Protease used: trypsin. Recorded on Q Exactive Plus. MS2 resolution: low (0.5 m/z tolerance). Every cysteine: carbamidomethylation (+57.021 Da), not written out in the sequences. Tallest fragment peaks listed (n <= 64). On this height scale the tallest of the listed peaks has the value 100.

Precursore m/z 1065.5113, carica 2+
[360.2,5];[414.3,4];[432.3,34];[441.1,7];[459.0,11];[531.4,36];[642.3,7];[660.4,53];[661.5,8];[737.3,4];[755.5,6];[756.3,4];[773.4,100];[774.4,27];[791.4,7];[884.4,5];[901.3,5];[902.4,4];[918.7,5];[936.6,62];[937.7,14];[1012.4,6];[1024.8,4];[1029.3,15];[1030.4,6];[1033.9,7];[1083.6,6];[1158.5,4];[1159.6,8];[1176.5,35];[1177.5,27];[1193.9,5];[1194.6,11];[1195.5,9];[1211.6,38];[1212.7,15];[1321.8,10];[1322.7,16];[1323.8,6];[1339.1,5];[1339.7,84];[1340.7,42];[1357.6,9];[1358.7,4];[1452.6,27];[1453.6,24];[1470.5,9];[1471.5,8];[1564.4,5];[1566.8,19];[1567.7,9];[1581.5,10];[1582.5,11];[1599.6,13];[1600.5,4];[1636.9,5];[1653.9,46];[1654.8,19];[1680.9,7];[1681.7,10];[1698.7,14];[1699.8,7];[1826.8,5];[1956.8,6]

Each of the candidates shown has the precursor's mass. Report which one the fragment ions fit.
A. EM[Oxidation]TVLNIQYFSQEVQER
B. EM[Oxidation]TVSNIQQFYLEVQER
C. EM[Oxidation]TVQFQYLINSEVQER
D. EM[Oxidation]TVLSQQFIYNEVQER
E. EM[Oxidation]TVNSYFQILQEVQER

Candidate B. Matched b and y fragment ions: 8 for A, 18 for B, 8 for C, 12 for D and 10 for E.

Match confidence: 0.99
Labelled peaks:
b3-H2O	360.2
y3-H2O	414.3
y3	432.3
y4	531.4
y5-H2O	642.3
y5	660.4
y5 isotope	661.5
y6-H2O	755.5
y6	773.4
b7	791.4
y7	936.6
y7 isotope	937.7
y8	1083.6
b10-H2O	1176.5
b10	1194.6
b10 isotope	1195.5
y9	1211.6
y9 isotope	1212.7
y10-NH3	1322.7
y10-NH3 isotope	1323.8
y10	1339.7
y10 isotope	1340.7
b11	1357.6
b11 isotope	1358.7
y11 or b12-H2O	1452.6
y12	1566.8
y12 isotope	1567.7
b13	1599.6
b13 isotope	1600.5
y13-NH3	1636.9
y13	1653.9
y13 isotope	1654.8
b14-H2O	1680.9
b14	1698.7
b14 isotope	1699.8
b15	1826.8